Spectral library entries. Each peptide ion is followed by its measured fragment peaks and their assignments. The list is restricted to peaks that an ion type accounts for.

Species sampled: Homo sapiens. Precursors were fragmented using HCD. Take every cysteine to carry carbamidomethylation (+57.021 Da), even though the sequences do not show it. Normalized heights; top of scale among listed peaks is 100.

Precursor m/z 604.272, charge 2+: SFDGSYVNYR
120.080 ... 20 [F immonium]
136.075 ... 13 [Y immonium]
158.092 ... 3 [y1-NH3]
175.119 ... 13 [y1]
207.112 ... 100 [a2]
214.118 ... 2 [internal-VN]
235.107 ... 13 [b2]
260.087 ... 3 [internal-DGS]
263.102 ... 6 [internal-FD]
321.156 ... 3 [y2-NH3]
332.123 ... 2 [b3-H2O]
338.182 ... 4 [y2]
350.134 ... 5 [b3]
435.197 ... 5 [y3-NH3]
452.224 ... 8 [y3]
551.292 ... 14 [y4]
714.355 ... 15 [y5]
801.388 ... 10 [y6]
840.399 ... 3 [y7-H2O]
858.408 ... 40 [y7]
955.422 ... 7 [y8-H2O]
973.435 ... 51 [y8]
ID confidence: near certain

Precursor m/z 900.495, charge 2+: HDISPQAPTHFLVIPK
110.071 ... 71 [H immonium]
120.080 ... 10 [F immonium]
129.102 ... 33 [y1-H2O]
147.112 ... 13 [y1]
201.122 ... 9 [internal-IS]
226.154 ... 20 [y2-H2O]
244.164 ... 100 [y2]
253.092 ... 84 [b2]
348.164 ... 29 [b3-H2O]
357.248 ... 20 [y3]
366.175 ... 32 [b3]
435.196 ... 28 [b4-H2O]
453.207 ... 37 [b4]
542.759 ... 25 [b10²⁺]
616.293 ... 47 [b11²⁺]
672.835 ... 73 [b12²⁺]
695.380 ... 14 [internal-PTHFLV]
722.369 ... 78 [b13²⁺]
749.355 ... 19 [b7]
778.910 ... 16 [b14²⁺]
1051.633 ... 14 [y9]
1347.768 ... 22 [y12]
1434.807 ... 13 [y13]
1443.730 ... 17 [b13]
1547.897 ... 8 [y14]
1556.816 ... 20 [b14]
ID confidence: near certain

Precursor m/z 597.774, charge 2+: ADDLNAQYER
84.045 ... 21 [E-H2O immonium]
86.097 ... 56 [L/I immonium]
88.040 ... 7 [D immonium]
101.072 ... 9 [Q immonium]
102.055 ... 23 [E immonium]
136.076 ... 79 [Y immonium]
159.076 ... 25 [a2]
175.119 ... 38 [y1]
187.071 ... 38 [b2]
201.124 ... 28 [internal-DL-CO]
228.134 ... 7 [internal-LN]
229.118 ... 9 [internal-DL]
231.062 ... 8 [internal-DD]
302.098 ... 85 [b3]
304.161 ... 22 [y2]
467.224 ... 29 [y3]
595.282 ... 34 [y4]
666.320 ... 72 [y5]
780.362 ... 100 [y6]
893.452 ... 20 [y7]
1008.476 ... 25 [y8]
ID confidence: near certain